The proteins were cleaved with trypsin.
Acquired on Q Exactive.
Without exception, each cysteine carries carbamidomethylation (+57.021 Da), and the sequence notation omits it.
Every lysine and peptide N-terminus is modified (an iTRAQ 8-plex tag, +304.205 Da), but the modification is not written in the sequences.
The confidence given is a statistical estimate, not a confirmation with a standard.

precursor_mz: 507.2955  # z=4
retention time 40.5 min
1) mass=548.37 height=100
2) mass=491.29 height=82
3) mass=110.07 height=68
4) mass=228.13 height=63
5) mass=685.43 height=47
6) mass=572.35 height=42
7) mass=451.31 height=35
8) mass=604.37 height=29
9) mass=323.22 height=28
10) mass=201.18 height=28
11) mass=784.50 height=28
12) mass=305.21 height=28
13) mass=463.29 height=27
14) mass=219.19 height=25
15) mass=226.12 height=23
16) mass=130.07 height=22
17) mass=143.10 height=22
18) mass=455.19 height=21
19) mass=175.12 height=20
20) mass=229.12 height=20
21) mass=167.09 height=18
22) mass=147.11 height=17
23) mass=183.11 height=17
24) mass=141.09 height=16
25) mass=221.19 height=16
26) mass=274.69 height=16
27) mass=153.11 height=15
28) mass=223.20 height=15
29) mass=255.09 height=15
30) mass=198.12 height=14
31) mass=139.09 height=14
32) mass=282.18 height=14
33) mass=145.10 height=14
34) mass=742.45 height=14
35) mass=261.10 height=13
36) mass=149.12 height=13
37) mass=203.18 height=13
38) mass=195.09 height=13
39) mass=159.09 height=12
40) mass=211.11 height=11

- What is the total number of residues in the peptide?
  12 residues long.

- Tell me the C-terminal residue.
  K = lysine.

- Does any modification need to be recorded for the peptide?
  No, there is none to report.

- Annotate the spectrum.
  immonium H (110.07) | immonium W (159.09) | GH-CO internal (167.09) | GH internal (195.09) | DL internal (229.12) | y2 2+ (274.69) | y1 (451.31) | PQND internal (455.19) | a1 (463.29) | b1 (491.29) | y2 (548.37) | b2 (604.37) | y3 (685.43) | y4 (742.45)

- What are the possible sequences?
  WIPQNDLLGHPK
Probability: 90%
Not ruled out: WLPQNDLLGHPK (10%)
Leucine and isoleucine cannot be told apart here.